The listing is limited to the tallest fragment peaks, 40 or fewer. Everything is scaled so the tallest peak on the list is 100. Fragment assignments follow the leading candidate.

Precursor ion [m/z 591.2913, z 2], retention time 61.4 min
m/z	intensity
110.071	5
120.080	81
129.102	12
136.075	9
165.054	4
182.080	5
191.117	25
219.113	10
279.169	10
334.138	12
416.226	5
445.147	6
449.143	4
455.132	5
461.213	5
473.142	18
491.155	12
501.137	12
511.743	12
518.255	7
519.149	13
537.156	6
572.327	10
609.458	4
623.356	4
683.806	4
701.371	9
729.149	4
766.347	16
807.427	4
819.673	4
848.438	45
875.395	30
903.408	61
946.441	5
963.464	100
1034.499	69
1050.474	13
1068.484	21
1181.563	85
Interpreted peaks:
ion	m/z
y(2)	279.169
y(3)	416.226
y(4)	572.327
y(5)	701.371
y(6)	848.438
y(7)	963.464
y(8)	1034.499
b(2)	219.113
b(3)	334.138
b(6)	766.347
b(7)	903.408
b(8)	1050.474
y(7)-17	946.441
a(2)	191.117
p	1181.563
immonium H	110.071
immonium F	120.080
Peptide matches:
1. FADFERHFL | 99%
Mods: none
Chemical formula: C57H76N14O14
Mass error: +1.3 ppm
Observed mass: 1180.568 Da

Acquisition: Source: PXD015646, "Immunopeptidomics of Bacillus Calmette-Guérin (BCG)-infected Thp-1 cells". Take into account that no protease digestion was applied to these peptides. Measured on Orbitrap Fusion Lumos.